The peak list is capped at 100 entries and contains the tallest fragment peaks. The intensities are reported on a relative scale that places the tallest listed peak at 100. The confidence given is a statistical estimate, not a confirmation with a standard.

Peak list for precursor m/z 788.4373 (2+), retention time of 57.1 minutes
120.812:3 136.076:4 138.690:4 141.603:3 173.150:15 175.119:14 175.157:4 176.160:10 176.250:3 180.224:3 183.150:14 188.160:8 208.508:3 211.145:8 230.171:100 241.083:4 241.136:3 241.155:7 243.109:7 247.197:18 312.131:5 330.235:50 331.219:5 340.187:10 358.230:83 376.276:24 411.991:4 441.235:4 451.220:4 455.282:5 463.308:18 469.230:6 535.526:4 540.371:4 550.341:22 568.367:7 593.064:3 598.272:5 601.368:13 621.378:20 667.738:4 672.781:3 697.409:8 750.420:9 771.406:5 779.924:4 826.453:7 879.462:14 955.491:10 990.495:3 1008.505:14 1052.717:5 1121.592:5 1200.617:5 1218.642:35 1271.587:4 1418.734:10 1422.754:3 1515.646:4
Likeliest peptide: [TMT6plex]-QPIEEEASSK[TMT6plex]
Conf.: 99%
Competing matches: none found
Matched intensity: 71% | Backbone bonds with an ion: 9 of 9 | Precursor neutral mass: 1574.860 Da | Residues whose order the peaks leave open: none
Matched peaks:
internal-PI-CO 183.150
internal-PI 211.145
tag ion 230.171
a1 330.235
internal-PIE 340.187
b1 358.230
y1 376.276
b2 455.282
y2 463.308
internal-PIEE 469.230
a3 540.371
y3 550.341
b3 568.367
internal-PIEEE 598.272
y4 621.378
b4 697.409
y5 750.420
precursor-NH3²⁺ 779.924
b5 826.453
y6 879.462
b6 955.491
y7-H2O 990.495
y7 1008.505
y8 1121.592
y9 1218.642

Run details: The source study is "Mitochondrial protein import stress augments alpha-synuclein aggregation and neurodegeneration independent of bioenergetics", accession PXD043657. In terms of species, the sample is from Mus musculus. Experimental condition: material: spinal cord, Triton X-100 insoluble fraction; extract: 0.5% Triton X-100 insoluble fraction. enzyme=trypsin. The mass spectrometer was Orbitrap Fusion Lumos.